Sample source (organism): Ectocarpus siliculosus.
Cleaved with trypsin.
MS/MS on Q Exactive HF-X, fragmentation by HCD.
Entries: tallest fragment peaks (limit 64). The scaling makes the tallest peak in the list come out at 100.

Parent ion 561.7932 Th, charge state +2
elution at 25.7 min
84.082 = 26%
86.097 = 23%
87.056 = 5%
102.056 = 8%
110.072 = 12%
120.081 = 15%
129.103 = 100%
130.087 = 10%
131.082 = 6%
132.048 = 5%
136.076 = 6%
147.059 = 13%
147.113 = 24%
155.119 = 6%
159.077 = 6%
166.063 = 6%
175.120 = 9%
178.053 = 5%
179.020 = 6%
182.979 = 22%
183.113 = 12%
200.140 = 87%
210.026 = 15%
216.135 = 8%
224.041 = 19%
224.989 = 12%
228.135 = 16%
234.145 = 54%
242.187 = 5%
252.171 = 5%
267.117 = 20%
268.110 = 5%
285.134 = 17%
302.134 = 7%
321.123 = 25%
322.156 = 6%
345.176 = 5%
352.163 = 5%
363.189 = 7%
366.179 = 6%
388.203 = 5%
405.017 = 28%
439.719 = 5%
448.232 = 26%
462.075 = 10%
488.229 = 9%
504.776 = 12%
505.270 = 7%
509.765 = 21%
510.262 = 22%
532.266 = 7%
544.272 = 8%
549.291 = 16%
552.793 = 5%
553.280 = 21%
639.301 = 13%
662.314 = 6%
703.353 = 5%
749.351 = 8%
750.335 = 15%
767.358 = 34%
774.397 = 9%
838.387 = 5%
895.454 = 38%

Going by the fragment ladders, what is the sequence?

Taking the precursor at m/z 561.7932 with its charge of 2+, we get a neutral mass of 1121.572 Da.

In the y series, reading runs from the C-terminus and begins at water plus a proton (19.018):
y1 147.113: +128.095 = K
y2 234.145: +87.032 = S
y3 363.189: +129.044 = E
y4 510.262: +147.073 = F
y5 639.301: +129.039 = E
y6 767.358: +128.057 = Q
y7 895.454: +128.096 = K
From the last y ion up to MH+: 227.13 = a gap (could be A + R, or L/I + N, or Q + V, in either order)

What the steps support is {227.13}KQEFESK; they leave the rest open.

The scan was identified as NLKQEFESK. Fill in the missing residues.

NL weighs 227.127, for the gap of 227.13.
Calculated mass 1121.572 Da; observed 1121.572 Da.

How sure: 99%
Fragment matches: 147.113 (y1 +K) | 234.145 (y2 +S) | 363.189 (y3 +E) | 510.262 (y4 +F) | 639.301 (y5 +E) | 767.358 (y6 +Q) | 895.454 (y7 +K) | 448.232 (y7²⁺) | 504.776 (y8²⁺ +L) | 228.135 (b2 +NL) | 129.103 (y1-H2O) | 130.087 (y1-NH3) | 216.135 (y2-H2O) | 345.176 (y3-H2O) | 749.351 (y6-H2O) | 750.335 (y6-NH3) | 439.719 (y7-NH3²⁺) | 87.056 (a1) | 200.140 (a2) | 552.793 (prec-H2O²⁺) | 553.280 (prec-NH3²⁺) | 242.187 (int(LK)) | 84.082 (imm(K-NH3)) | 86.097 (imm(L/I)) | 102.056 (imm(E)) | 120.081 (imm(F))